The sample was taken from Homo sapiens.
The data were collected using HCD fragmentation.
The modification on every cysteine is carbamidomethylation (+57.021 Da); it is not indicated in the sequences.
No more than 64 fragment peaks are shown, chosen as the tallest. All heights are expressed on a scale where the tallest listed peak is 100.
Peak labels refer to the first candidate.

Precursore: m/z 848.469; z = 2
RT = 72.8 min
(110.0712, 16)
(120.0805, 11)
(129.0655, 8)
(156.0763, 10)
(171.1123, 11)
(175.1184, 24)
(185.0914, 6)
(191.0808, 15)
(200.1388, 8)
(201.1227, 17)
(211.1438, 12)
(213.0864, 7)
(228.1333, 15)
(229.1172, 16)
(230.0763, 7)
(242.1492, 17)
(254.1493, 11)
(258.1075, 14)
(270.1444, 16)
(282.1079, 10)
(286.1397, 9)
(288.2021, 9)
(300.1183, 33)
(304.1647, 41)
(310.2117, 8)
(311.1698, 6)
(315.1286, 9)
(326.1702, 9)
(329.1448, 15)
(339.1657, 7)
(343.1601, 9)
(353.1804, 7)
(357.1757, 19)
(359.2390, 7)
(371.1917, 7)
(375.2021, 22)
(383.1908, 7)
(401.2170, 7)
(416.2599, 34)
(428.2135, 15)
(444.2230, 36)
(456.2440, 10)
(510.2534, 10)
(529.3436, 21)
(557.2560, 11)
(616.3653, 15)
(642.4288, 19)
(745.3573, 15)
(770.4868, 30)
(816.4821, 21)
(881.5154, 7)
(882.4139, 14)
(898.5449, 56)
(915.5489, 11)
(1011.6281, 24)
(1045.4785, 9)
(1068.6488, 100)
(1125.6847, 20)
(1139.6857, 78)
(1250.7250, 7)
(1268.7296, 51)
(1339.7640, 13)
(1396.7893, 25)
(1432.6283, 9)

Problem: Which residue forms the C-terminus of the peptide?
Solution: Residue: arginine (R).

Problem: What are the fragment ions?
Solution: y1 = 175.12, y2 = 288.20, y3 = 359.24, y4 = 416.26, y5 = 529.34, y6 = 642.43, y7 = 770.49, y8 = 898.54, y9 = 1011.63, y10 = 1068.65, y11 = 1139.69, y12 = 1268.73, y13 = 1339.76, y14 = 1396.79, b4 = 357.18, b5 = 428.21, b6 = 557.26, y8-NH3 = 881.52, y12-H2O = 1250.73, b4-H2O = 339.17, int. GA = 129.07, int. LG = 171.11, int. DL-CO = 201.12, int. DL = 229.12, int. LQ = 242.15, int. GAE = 258.11, int. DLG = 286.14, int. GAEA = 329.14, int. LGAE = 371.19

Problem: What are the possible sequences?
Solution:
  ADLGAEAGLQQLLGALR (prob. 99%)

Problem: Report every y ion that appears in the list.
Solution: y1, y2, y3, y4, y5, y6, y7, y8, y9, y10, y11, y12, y13 and y14.